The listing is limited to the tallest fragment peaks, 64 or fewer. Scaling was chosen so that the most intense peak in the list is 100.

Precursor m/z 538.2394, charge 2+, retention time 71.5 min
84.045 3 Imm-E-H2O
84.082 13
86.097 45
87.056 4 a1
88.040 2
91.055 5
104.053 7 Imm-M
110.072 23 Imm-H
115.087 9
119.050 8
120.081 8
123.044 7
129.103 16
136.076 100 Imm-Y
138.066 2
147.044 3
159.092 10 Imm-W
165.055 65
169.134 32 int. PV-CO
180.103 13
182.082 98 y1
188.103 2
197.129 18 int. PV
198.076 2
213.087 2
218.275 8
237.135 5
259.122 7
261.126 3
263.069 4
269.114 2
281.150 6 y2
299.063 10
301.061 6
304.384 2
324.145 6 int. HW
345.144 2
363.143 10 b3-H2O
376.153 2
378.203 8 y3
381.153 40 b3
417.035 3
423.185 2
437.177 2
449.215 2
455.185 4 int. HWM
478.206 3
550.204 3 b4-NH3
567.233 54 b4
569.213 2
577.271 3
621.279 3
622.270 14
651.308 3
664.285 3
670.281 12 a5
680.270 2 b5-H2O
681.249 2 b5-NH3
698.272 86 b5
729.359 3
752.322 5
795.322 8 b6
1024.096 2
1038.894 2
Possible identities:
- NEHWMPVY [99%]
Modified residues: none
Molecular formula: C50H66N12O13S
Theoretical neutral mass: 1074.4593 Da
Precursor error: +4.6 ppm
Matched intensity: 64%
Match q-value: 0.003
Source protein: Carbohydrate sulfotransferase 14 (CHST14, Q8NCH0)
Species: Homo sapiens
Precursor neutral mass: 1074.464 Da

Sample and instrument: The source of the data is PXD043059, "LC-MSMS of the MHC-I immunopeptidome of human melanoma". Sample origin: Homo sapiens. The sample: extract: MHC class I immunoprecipitated peptides. Prep note: protease digestion skipped. Instrument | orbitrap.